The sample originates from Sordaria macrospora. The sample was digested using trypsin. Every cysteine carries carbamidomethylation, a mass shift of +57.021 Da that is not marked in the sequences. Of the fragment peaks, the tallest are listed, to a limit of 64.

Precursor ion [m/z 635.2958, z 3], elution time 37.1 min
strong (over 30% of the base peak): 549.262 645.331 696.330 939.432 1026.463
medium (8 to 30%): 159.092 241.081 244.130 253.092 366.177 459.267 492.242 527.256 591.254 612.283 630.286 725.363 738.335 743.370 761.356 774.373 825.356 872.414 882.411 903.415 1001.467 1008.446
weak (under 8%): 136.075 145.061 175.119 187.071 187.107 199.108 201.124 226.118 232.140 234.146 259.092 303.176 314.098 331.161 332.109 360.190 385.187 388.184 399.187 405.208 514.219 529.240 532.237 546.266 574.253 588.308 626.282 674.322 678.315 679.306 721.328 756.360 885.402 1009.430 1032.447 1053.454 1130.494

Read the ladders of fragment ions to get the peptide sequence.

The 3+ precursor ion, m/z 635.2958, has neutral mass 1902.866 Da.

The y series goes from the C-terminus, and its starting value is water plus a proton (19.018):
y1 175.119: +156.101 = R
y2 303.176: +128.057 = Q
y? 459.267: +156.091 = a gap that fits R, or G + V (order open)
y? 588.308: +129.041 = E
y? 645.331: +57.023 = G
y? 774.373: +129.042 = E
y? 903.415: +129.042 = E
y? 1032.447: +129.032 = E
Last y ion to MH+: 871.43 = a stretch of undetermined residues

Start at 1.007 (a proton) and follow the b series from the N-terminus:
b2 253.092: +252.085 = a gap that fits D + H (order open)
b3 366.177: +113.085 = L/I
b4 529.240: +163.063 = Y
b5 630.286: +101.046 = T
b6 743.370: +113.084 = L/I
b7 872.414: +129.044 = E
b8 1001.467: +129.053 = E
b9 1130.494: +129.027 = E

Sequence with mass gaps: (252.085 Da)LYTLEEEEGE(156.091 Da)QR. L = Leu or Ile.

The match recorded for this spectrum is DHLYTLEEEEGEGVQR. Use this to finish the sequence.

- DH: calculated 252.086, observed 252.085
- GV: calculated 156.090, observed 156.091
The peptide's calculated mass is 1902.860 Da.

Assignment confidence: 99%
Fragment matches: y1 +R at 175.119, y2 +Q at 303.176, y4 +GV at 459.267, y5 +E at 588.308, y6 +G at 645.331, y7 +E at 774.373, y8 +E at 903.415, y9 +E at 1032.447, b2 +DH at 253.092, b3 +L at 366.177, b4 +Y at 529.240, b5 +T at 630.286, b6 +L at 743.370, b7 +E at 872.414, b8 +E at 1001.467, b9 +E at 1130.494, y7-H2O at 756.360, y8-H2O at 885.402, y12-H2O^2 at 679.306, b5-H2O at 612.283, b6-H2O at 725.363, Y immonium at 136.075
Apparently also in the isolation window: SGVSGWFGSGNSK/2 at m/z 635.30, with b2 at 145.061, y2 at 234.146, b3 at 244.130, b4 at 331.161, b5 at 388.184, y4 at 405.208, y5 at 492.242, y6 at 549.262, y7 at 696.330, b7 at 721.328, y8 at 882.411, y9 at 939.432, y10 at 1026.463